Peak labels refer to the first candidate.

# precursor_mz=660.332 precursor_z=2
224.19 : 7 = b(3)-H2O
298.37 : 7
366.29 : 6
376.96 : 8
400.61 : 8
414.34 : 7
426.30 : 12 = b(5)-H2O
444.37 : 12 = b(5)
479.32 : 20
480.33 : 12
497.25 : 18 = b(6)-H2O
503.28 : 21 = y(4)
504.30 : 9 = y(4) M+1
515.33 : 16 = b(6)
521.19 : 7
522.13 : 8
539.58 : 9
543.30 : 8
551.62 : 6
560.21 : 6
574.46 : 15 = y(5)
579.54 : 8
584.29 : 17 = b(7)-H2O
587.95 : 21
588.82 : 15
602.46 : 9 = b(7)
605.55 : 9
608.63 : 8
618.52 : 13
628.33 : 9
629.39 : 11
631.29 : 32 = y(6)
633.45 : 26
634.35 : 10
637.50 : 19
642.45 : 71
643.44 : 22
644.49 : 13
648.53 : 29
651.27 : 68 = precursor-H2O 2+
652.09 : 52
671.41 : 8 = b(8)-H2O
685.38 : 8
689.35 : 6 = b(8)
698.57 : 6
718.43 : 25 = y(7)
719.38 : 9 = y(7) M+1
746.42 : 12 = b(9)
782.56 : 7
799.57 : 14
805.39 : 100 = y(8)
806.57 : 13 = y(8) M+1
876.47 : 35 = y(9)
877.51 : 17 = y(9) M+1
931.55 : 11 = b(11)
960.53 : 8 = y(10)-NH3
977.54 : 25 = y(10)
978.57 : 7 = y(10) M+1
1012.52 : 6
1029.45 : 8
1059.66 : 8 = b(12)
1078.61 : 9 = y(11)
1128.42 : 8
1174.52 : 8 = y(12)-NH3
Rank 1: GALTTASSGANQNK
Conf.: high, 99%
Modifications: none; Chemical formula: C52H90N18O22; Monoisotopic mass: 1318.6477 Da; Intensity explained: 51%; Cleavages seen: 10 of 13; Residues the ladder does not order: G1-L3, N13-K14

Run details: Species in the dataset: Bathymodiolus thermophilus and Bathymodiolus azoricus. Recorded for this sample: material: gill tissue. Cleavage enzyme: trypsin. Low-resolution MS/MS; allow 0.5 m/z on fragment masses.